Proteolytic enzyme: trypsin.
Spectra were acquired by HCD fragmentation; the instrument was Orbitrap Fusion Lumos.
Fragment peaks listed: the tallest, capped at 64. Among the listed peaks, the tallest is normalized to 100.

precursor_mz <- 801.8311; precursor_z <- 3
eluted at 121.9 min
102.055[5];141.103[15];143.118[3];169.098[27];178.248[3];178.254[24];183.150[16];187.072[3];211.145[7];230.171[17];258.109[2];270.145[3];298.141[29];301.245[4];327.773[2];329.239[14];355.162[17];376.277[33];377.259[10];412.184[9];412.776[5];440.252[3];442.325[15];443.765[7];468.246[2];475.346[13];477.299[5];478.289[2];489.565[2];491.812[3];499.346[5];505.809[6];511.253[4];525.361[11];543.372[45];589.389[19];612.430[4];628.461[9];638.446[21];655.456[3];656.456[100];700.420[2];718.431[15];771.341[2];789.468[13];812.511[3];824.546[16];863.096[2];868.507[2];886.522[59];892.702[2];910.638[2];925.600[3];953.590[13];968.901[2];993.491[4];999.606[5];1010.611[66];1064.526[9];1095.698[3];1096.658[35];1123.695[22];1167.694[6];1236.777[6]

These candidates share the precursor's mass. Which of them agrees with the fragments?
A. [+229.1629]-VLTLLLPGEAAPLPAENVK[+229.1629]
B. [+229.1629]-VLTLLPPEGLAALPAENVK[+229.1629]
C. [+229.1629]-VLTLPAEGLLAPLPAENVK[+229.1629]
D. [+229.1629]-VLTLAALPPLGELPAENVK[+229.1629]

Answer: C
b and y ions that find a matching peak: 15 for A, 12 for B, 19 for C and 12 for D.

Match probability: 99%
Fragment annotation:
* 376.28 = y(1)
* 475.35 = y(2)
* 589.39 = y(3)
* 718.43 = y(4)
* 789.47 = y(5)
* 886.52 = y(6)
* 443.77 = y(6)^2
* 999.61 = y(7)
* 1096.66 = y(8)
* 1167.69 = y(9)
* 329.24 = b(1)
* 442.33 = b(2)
* 543.37 = b(3)
* 656.46 = b(4)
* 824.55 = b(6)
* 953.59 = b(7)
* 1010.61 = b(8)
* 1123.70 = b(9)
* 1236.78 = b(10)
* 700.42 = y(4)-18
* 868.51 = y(6)-18
* 525.36 = b(3)-18
* 638.45 = b(4)-18
* 301.25 = a(1)
* 628.46 = a(4)
* 925.60 = a(7)
* 1095.70 = a(9)
* 141.10 = int PA-28
* 169.10 = int PA
* 183.15 = int LP-28
* 187.07 = int EG
* 211.15 = int LP
* 258.11 = int AEG
* 298.14 = int PAE
* 355.16 = int PAEG
* 412.18 = int PAEN
* 468.25 = int PAEGL
* 511.25 = int PAENV
* 102.06 = imm. E
* 230.17 = intact tag